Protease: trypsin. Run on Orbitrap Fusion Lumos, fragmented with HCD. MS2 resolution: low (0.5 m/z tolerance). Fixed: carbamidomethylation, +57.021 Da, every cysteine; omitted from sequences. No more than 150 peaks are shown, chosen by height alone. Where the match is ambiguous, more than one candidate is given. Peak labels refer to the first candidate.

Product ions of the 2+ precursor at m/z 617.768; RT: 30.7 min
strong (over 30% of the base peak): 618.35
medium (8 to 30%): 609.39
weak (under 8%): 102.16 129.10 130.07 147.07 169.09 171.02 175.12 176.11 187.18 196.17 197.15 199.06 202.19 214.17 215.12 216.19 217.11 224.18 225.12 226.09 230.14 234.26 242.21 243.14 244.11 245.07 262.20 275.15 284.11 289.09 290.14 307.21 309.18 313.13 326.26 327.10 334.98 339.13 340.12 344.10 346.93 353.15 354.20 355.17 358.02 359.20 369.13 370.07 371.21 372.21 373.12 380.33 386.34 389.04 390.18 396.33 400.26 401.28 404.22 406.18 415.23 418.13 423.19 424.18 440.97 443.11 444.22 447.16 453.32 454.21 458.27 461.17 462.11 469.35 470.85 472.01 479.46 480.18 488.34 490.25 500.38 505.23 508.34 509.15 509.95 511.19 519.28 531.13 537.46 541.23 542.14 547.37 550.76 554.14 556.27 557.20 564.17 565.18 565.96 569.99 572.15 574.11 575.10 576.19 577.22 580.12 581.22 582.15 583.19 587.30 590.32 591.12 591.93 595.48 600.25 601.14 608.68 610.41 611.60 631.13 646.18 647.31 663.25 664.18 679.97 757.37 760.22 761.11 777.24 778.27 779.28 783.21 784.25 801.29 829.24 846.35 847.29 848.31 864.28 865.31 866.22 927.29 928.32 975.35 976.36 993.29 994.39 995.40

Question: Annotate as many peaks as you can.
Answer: 175.12 = y1, 290.14 = y2, 404.22 = y3, 461.17 = y4, 576.19 = y5, 663.25 = y6, 777.24 = y7, 864.28 = y8, 993.29 = y9, 242.21 = b2, 371.21 = b3, 458.27 = b4, 572.15 = b5, 443.11 = y4-H2O, 444.22 = y4-NH3, 760.22 = y7-NH3, 847.29 = y8-NH3, 975.35 = y9-H2O, 224.18 = b2-H2O, 225.12 = b2-NH3, 353.15 = b3-H2O, 354.20 = b3-NH3, 927.29 = b9-H2O, 214.17 = a2, 608.68 = p-H2O++, 355.17 = b3-NH3 isotope, 462.11 = y4 isotope, 577.22 = y5 isotope, 664.18 = y6 isotope, 761.11 = y7-NH3 isotope, 778.27 = y7 isotope, 848.31 = y8-NH3 isotope, 865.31 = y8 isotope, 994.39 = y9 isotope

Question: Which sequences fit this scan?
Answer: QLESNSDGNDR [99%]

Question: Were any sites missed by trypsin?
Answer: Count: 0.